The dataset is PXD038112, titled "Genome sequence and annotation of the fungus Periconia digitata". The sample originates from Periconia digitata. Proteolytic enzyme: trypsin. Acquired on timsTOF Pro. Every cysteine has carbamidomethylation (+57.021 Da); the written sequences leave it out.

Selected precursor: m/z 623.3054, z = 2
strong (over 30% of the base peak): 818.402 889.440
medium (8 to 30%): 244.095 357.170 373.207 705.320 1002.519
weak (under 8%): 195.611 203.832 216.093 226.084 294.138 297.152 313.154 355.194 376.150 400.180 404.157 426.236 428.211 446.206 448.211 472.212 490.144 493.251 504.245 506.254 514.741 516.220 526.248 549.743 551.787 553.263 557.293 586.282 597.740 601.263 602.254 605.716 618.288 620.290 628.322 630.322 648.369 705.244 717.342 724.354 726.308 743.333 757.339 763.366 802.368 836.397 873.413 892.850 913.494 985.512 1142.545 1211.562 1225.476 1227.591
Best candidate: DQIALSNMPEK (high)
Molecular formula: C52H88N14O19S; Theoretical neutral mass: 1244.6071 Da; Backbone bonds with an ion: 7 of 10; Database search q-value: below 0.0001; From protein: Aminopeptidase (PDIGIT_LOCUS3962, A0A9W4U7V8); Location: 176-186; Protein's organism: Periconia digitata; Neutral mass: 1244.596 Da
What each peak is:
| m/z | ion |
|---|---|
| 216.093 | a2 |
| 226.084 | b2-H2O |
| 244.095 | b2 |
| 355.194 | y3-H2O |
| 357.170 | b3 |
| 373.207 | y3 |
| 428.211 | b4 |
| 446.206 | LSNM internal |
| 493.251 | y9-NH3^2+ |
| 504.245 | y4 |
| 601.263 | y5-NH3 |
| 618.288 | y5 |
| 628.322 | b6 |
| 705.320 | y6 |
| 724.354 | b7-H2O |
| 818.402 | y7 |
| 873.413 | b8 |
| 889.440 | y8 |
| 1002.519 | y9 |